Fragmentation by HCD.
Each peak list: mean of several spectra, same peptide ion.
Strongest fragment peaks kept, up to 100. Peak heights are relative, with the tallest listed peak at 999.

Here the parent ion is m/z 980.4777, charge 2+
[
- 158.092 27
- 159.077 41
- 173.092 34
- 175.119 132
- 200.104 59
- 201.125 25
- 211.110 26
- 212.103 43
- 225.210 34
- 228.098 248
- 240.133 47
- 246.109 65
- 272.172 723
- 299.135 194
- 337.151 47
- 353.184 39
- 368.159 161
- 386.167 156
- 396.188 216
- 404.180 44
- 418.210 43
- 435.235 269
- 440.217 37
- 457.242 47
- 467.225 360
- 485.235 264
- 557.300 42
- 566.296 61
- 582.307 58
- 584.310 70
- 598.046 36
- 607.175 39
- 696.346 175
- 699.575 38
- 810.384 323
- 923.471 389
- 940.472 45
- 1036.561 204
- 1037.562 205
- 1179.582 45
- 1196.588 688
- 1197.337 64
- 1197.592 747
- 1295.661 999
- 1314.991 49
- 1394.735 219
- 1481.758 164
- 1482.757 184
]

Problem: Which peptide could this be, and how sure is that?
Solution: S[Hex]GTASVVC[Carbamidomethyl]LLNNFYPR
Probability correct: 99%
Not ruled out: -

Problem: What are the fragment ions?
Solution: 158.092 y(1)-NH3+; 159.077 int GT; 173.092 int TA; 175.119 y(1)+; 272.172 y(2)+; 418.210 y(3)-NH3+; 435.235 y(3)+; 582.307 y(4)+; 696.346 y(5)+; 810.384 y(6)+; 923.471 y(7)+; 1036.561 y(8)+; 1037.562 y(8)+ 13C; 1196.588 y(9)+; 1197.592 y(9)+ 13C; 1295.661 y(10)+; 1394.735 y(11)+; 1481.758 y(12)+; 1482.757 y(12)+ 13C

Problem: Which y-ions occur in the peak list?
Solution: y1, y2, y3, y4, y5, y6, y7, y8, y9, y10, y11 and y12.

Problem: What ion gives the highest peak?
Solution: The peak at m/z 1295.661 is assigned to y(10)+, which represents the last 10 residues (VCLLNNFYPR), charge 1+.

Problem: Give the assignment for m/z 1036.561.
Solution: The signal at m/z 1036.561 is annotated y(8)+: the last 8 residues (LLNNFYPR), charge 1+.